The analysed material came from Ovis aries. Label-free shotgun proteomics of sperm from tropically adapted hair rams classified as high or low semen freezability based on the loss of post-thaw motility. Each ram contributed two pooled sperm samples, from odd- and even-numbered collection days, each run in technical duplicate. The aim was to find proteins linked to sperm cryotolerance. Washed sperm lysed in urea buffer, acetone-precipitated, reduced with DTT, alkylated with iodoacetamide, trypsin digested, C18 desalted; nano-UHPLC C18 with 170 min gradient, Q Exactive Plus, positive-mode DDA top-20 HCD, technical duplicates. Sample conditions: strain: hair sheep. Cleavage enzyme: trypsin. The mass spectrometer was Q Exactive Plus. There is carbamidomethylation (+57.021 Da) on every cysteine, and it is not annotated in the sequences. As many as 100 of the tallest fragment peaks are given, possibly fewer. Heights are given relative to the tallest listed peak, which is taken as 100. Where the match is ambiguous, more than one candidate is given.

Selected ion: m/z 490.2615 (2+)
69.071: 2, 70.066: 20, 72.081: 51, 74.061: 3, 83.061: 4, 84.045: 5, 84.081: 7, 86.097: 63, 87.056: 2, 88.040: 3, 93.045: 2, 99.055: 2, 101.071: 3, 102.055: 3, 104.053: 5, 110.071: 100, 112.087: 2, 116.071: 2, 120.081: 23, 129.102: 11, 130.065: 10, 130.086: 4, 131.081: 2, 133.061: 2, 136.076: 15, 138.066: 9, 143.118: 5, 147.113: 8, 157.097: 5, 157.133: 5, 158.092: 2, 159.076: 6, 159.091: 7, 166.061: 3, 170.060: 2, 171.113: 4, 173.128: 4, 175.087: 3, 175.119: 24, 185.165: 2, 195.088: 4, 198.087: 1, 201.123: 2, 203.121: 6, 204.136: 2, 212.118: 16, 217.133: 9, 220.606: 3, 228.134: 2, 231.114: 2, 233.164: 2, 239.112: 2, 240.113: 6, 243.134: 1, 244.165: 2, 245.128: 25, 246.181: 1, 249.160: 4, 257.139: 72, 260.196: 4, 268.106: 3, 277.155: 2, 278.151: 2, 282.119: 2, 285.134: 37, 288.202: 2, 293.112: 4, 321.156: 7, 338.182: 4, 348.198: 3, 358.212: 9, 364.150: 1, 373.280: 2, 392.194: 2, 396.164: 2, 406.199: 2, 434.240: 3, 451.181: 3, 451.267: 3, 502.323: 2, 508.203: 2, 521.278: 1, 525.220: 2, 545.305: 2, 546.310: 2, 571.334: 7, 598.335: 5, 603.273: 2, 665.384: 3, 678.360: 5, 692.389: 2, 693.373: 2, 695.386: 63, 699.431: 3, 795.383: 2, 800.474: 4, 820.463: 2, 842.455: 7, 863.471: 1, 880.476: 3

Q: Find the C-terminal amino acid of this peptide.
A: R = arginine.

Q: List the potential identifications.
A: HFPFIYR (prob. 99%)

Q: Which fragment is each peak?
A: 110.071 [Imm-H], 257.139 [a2], 86.097 [Imm-L/I], 695.386 [y5], 285.134 [b2], 245.128 [int. FP], 175.119 [y1], 120.081 [Imm-F], 70.066 [Imm-P], 136.076 [Imm-Y], 217.133 [int. FP-CO], 358.212 [int. PFI], 842.455 [y6], 321.156 [y2-NH3], 598.335 [y4], 678.360 [y5-NH3], 249.160 [int. IY-CO], 338.182 [y2], 348.198 [y5++], 451.267 [y3], 434.240 [y3-NH3], 112.087 [Imm-R-NH3], 277.155 [int. IY], 392.194 [int. FPF], 158.092 [y1-NH3], 521.278 [int. PFIY]

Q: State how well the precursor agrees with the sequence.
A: Computed m/z 490.2611, giving +0.9 ppm error.

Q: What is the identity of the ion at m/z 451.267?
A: The signal at m/z 451.267 is annotated y3: the last 3 residues (IYR), charge 1+.

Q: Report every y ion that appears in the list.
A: y1, y2, y3, y4, y5 and y6.

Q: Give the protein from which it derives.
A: Binder of sperm 5 (BSP5, A0AC11CGR6), residues 109 to 115; number of other genes with the same peptide: 1.